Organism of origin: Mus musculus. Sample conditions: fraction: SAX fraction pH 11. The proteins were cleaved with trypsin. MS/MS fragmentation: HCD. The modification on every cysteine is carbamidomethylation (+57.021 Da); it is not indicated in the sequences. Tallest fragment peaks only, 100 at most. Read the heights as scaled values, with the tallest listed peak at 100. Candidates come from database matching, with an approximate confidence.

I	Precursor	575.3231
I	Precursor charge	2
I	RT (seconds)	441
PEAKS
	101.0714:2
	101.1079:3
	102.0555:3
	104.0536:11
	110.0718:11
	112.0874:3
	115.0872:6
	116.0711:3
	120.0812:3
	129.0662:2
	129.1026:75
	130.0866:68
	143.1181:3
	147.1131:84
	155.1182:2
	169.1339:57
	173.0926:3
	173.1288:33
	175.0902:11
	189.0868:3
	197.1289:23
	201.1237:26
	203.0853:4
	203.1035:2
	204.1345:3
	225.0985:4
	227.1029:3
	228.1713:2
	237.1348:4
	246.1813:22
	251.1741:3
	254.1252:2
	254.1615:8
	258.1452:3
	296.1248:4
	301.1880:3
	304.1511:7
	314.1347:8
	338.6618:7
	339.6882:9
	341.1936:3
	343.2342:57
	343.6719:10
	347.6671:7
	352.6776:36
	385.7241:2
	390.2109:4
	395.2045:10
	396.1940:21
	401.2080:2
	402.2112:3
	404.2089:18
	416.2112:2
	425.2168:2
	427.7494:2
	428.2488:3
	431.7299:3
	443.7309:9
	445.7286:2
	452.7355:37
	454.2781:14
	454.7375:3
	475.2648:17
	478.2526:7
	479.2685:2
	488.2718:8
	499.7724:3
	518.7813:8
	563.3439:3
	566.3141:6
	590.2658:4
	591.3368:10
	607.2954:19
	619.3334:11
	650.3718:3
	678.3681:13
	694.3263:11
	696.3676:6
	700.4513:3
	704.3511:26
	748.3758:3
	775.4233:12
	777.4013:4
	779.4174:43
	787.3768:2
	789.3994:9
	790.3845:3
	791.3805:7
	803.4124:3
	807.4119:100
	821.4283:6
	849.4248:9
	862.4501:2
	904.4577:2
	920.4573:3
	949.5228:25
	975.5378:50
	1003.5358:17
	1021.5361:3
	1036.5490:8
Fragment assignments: 101.1079 is Imm-K, 102.0555 is Imm-E, 110.0718 is Imm-H, 112.0874 is Imm-R-NH3, 129.1026 is y(1)-H2O, 130.0866 is y(1)-NH3, 147.1131 is y(1), 169.1339 is int. PV-CO, 173.1288 is a(2), 197.1289 is int. PV, 201.1237 is b(2), 225.0985 is int. HS, 227.1029 is int. EP, 228.1713 is y(2)-H2O, 246.1813 is y(2), 254.1615 is int. PR, 296.1248 is int. SEP-H2O, 314.1347 is int. SEP, 339.6882 is b(6)²⁺, 341.1936 is int. SPR, 343.2342 is y(3), 395.2045 is b(7)-H2O²⁺, 404.2089 is b(7)²⁺, 443.7309 is b(8)-H2O²⁺, 452.7355 is b(8)²⁺, 454.2781 is b(4), 475.2648 is y(8)²⁺, 478.2526 is int. SPRH, 518.7813 is y(9)²⁺, 563.3439 is a(5), 566.3141 is precursor-H2O²⁺, 591.3368 is b(5), 607.2954 is int. PRHSE, 650.3718 is a(6), 678.3681 is b(6), 696.3676 is y(6), 704.3511 is int. PRHSEP, 779.4174 is a(7), 789.3994 is b(7)-H2O, 790.3845 is b(7)-NH3, 807.4119 is b(7), 904.4577 is b(8), 949.5228 is y(8), 975.5378 is a(9), 1003.5358 is b(9), 1036.5490 is y(9)
Possible identities:
1. ISPRHSEPVK (confidence 99%)
PTMs: none
Theoretical neutral mass: 1148.6302 Da
Precursor error: +1.3 ppm
Share of listed intensity explained: 77%
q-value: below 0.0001
From protein: DnaJ heat shock protein family (Hsp40) member C13 (Dnajc13, D4AFX7)
Position in protein: 243-252